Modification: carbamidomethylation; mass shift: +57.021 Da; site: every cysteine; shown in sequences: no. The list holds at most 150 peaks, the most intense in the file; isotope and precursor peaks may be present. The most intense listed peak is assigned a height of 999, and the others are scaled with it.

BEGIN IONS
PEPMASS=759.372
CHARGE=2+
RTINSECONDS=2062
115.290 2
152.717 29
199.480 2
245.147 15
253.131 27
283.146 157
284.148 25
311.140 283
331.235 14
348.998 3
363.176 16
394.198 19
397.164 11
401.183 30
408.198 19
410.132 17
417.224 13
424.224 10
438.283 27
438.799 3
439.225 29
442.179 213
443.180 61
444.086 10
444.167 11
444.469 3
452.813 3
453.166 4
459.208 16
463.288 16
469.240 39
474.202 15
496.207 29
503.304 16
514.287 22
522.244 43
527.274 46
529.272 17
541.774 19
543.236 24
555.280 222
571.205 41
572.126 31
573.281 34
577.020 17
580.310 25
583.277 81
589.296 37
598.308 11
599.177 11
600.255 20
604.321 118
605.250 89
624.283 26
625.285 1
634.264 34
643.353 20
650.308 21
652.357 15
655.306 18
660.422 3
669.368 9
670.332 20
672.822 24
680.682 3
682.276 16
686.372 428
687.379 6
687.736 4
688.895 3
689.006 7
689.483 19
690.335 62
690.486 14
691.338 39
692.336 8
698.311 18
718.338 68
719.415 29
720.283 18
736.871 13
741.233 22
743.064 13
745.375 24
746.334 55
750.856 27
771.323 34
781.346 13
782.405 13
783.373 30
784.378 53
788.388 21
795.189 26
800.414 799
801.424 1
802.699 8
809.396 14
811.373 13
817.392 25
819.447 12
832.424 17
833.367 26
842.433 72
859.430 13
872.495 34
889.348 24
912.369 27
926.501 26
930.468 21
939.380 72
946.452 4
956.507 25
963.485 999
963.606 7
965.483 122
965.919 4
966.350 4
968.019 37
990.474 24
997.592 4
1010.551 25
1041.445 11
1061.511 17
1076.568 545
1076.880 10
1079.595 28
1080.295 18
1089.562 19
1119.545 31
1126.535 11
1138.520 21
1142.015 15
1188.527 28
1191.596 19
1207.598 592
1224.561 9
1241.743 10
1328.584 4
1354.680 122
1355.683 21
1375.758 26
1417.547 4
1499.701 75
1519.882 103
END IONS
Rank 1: YFMLYNPEELAK
Probability correct: 0.99
PTMs: none
Elemental formula: C72H104N14O20S
Calculated monoisotopic mass: 1516.7272 Da
Intensity explained: 60%
Bonds covered: 7 of 11
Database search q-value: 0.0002
From protein: Cytochrome c oxidase subunit 5B (AM587_10000593, W2K8H5)
Taxon: Phytophthora nicotianae
Residues the ladder does not order: P7-E9, L10-K12
Ion assignments: 963.485 y(8) | 800.414 y(7) | 1207.598 y(10) | 1076.568 y(9) | 686.372 y(6) | 311.140 b(2) | 442.179 b(3) | 283.146 a(2) | 1354.680 y(11) | 718.338 b(5) | 690.335 a(5) | 443.180 b(3) iso1 | 691.338 a(5) iso1 | 783.373 y(7)-NH3 | 750.856 precursor-NH3 2+ | 284.148 a(2) iso1 | 1355.683 y(11) iso1 | 408.198 int MLY | 331.235 y(3) | 782.405 y(7)-H2O | 1041.445 b(8)-NH3 | 692.336 a(5) iso2 | 687.379 y(6) iso1 | 946.452 y(8)-NH3 | 801.424 y(7) iso1

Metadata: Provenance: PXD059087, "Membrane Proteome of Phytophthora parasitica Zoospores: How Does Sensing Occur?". The sample was obtained from Phytophthora nicotianae. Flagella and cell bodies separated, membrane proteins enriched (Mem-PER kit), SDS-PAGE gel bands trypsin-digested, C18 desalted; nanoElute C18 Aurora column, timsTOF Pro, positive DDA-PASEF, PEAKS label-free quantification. Recorded for this sample: material: zoospore flagella membrane fraction; time: zoospore stage; medium: V8 liquid medium, then 2% water agar for 7 days, zoospores released in water; extract: membrane-enriched (Mem-PER), SDS-PAGE gel band in-gel tryptic digest. Digest: trypsin. The mass spectrometer was timsTOF Pro.